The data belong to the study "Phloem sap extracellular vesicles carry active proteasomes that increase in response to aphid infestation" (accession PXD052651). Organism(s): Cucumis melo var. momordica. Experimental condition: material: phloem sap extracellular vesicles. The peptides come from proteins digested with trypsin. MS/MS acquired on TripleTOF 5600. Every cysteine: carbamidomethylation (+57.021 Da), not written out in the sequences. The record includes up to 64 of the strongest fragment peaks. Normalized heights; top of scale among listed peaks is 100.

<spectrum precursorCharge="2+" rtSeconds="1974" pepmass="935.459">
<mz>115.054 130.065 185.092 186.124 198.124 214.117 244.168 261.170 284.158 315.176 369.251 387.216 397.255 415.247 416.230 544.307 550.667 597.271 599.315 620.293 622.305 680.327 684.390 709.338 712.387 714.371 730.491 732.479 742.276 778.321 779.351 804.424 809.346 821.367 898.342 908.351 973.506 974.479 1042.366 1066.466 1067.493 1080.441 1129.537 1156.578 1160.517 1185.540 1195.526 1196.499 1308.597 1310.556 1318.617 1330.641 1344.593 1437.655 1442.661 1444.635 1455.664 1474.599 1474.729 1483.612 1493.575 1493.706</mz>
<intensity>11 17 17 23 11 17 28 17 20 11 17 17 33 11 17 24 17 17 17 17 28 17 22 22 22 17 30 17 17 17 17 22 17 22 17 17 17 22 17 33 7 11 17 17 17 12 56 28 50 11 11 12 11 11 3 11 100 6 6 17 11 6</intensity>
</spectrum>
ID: SLTIFIEDNQSGTDTTK - very likely
Modifications: none
Chemical formula: C79H128N20O32
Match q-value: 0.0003
Source protein: PITH domain-containing protein (E5676_scaffold456G001340, A0A5D3D4D2)
Protein positions: 135-151
Measured neutral mass: 1868.903 Da
Peak assignments:
| m/z | ion |
|---|---|
| 1455.664 | y13 |
| 1308.597 | y12 |
| 1066.466 | y10 |
| 622.305 | y6 |
| 709.338 | y7 |
| 284.158 | b3-H2O |
| 1437.655 | y13-H2O |